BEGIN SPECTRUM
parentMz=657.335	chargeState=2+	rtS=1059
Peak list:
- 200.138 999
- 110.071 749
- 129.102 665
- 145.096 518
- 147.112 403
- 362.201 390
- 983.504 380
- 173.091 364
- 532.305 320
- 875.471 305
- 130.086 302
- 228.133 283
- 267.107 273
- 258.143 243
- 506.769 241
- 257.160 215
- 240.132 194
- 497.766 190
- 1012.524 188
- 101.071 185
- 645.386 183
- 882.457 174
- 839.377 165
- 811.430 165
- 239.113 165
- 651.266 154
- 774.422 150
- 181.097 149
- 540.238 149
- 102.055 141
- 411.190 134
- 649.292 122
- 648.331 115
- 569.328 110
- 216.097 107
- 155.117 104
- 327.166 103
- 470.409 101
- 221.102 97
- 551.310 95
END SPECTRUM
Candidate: TAEHTELGLSQK
ID confidence: confident, 99%
Explained intensity: 70% | Source protein: IPT/TIG domain-containing protein (NITMOv2_2480, A0A0K2GD69) | Location: 432-443 | Observed mass: 1312.655 Da | Order not fixed by the main ion series: T1-A2, S10-Q11
Fragment ions: 110.071 -> immonium H; 129.102 -> y1-18; 145.096 -> a2; 147.112 -> y1; 362.201 -> y3; 173.091 -> b2; 532.305 -> y5; 875.471 -> y8; 130.086 -> y1-17; 267.107 -> EH internal; 258.143 -> y2-17; 506.769 -> y9^2; 257.160 -> y2-18; 497.766 -> y9-18^2; 1012.524 -> y9; 101.071 -> immonium Q; 645.386 -> y6; 839.377 -> b8; 239.113 -> HT internal; 651.266 -> b6-18; 774.422 -> y7; 540.238 -> b5; 102.055 -> immonium E; 411.190 -> b8-18^2; 648.331 -> prec-18^2; 216.097 -> SQ internal; 221.102 -> HT-18 internal

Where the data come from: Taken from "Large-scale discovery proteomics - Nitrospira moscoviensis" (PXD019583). Origin (species): Nitrospira moscoviensis. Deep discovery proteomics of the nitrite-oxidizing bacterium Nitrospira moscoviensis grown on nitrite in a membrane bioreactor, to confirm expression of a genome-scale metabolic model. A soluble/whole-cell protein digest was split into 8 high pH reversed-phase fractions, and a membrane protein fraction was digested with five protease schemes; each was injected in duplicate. Experimental condition: run type: fraction series; strain: M-1; genome: NZ_CP011801.1; material: cells; medium: NOB mineral salts medium with nitrite; setting: membrane bioreactor, steady state; extract: soluble protein fraction, high pH reversed-phase fractionated; fraction: high pH fraction 2. Enzyme: trypsin. Spectra were acquired on Q Exactive.